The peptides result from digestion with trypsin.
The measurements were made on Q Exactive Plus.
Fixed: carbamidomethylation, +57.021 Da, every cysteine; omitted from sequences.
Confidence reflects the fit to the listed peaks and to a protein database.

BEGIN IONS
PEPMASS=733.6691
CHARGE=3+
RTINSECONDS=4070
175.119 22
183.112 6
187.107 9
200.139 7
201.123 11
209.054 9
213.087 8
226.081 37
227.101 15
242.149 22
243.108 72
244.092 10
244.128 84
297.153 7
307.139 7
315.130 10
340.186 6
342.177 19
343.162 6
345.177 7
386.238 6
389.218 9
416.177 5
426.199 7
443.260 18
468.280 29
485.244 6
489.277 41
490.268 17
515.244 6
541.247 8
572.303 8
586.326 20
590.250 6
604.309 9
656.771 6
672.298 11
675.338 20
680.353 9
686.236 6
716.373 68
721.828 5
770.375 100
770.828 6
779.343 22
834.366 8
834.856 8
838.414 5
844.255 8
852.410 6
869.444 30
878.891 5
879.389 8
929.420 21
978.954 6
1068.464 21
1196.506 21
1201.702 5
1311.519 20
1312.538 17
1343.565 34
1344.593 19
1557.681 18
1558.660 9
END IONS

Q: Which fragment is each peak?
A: 200.139 [y2-18]; 201.123 [y2-17]; 226.081 [b2-17]; 243.108 [b2]; 297.153 [int GPAA]; 315.130 [int AQD]; 342.177 [b3]; 343.162 [int QDV]; 386.238 [y4]; 416.177 [int TAQD]; 426.199 [b4-17]; 443.260 [y5]; 572.303 [y6]; 590.250 [y11-17(2+)]; 672.298 [y12(2+)]; 721.828 [y13(2+)]; 770.828 [y14-17(2+)]; 779.343 [y14(2+)]; 834.366 [y15-18(2+)]; 834.856 [y15-17(2+)]; 838.414 [y8]; 929.420 [y17(2+)]; 978.954 [y18(2+)]; 1068.464 [y10]; 1196.506 [y11]; 1343.565 [y12]; 1344.593 [b12-17]; 1557.681 [y14]

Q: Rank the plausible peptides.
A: NQVTAQDVFQDN[Deamidated]HEEGPAAK
P(correct): 0.95

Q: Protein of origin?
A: X-ray repair cross-complementing protein 5 (Xrcc5, P27641), residues 547 to 566.

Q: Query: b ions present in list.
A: b2 and b3.

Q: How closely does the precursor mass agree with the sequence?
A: The calculated m/z comes out at 733.6698, for an error of -1.0 ppm.

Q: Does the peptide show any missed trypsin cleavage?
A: No site was missed.